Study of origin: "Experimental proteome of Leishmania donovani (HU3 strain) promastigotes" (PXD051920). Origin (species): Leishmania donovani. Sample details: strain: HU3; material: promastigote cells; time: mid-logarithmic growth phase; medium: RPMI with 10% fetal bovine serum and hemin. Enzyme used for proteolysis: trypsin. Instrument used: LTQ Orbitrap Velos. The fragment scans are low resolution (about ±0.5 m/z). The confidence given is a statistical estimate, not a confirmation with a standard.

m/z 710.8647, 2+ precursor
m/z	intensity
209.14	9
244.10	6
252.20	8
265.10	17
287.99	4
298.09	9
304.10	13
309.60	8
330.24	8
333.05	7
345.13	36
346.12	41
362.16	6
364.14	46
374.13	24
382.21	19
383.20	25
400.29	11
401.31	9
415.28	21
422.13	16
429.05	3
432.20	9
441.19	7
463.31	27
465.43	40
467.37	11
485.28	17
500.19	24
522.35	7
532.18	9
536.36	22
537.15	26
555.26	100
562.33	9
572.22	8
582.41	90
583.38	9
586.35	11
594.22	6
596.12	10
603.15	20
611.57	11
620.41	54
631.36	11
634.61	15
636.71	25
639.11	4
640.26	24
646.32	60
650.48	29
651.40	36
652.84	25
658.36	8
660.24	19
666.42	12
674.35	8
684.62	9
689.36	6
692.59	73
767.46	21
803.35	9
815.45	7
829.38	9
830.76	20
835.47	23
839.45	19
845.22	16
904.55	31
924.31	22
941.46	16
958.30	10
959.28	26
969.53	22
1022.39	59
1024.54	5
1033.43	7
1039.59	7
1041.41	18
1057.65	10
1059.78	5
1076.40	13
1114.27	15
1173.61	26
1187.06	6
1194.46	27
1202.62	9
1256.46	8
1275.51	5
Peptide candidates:
- LIHVENESHNTK: 99%
PTMs: none
Molecular formula: C60H97N19O21
Calculated monoisotopic mass: 1419.7106 Da
Backbone bonds with an ion: 7 of 11
Protein's organism: Leishmania donovani
Precursor neutral mass: 1419.715 Da
Residues whose order the peaks leave open: N6-E7, S8-H9, T11-K12
Fragment assignments:
364.14	b3
904.55	b8-H2O
463.31	b4
1194.46	y10
1173.61	b10
835.47	b7
415.28	y7++
586.35	y5
958.30	y8
829.38	y7
209.14	b2-H2O
1039.59	y9-H2O
689.36	b6-NH3
362.16	y3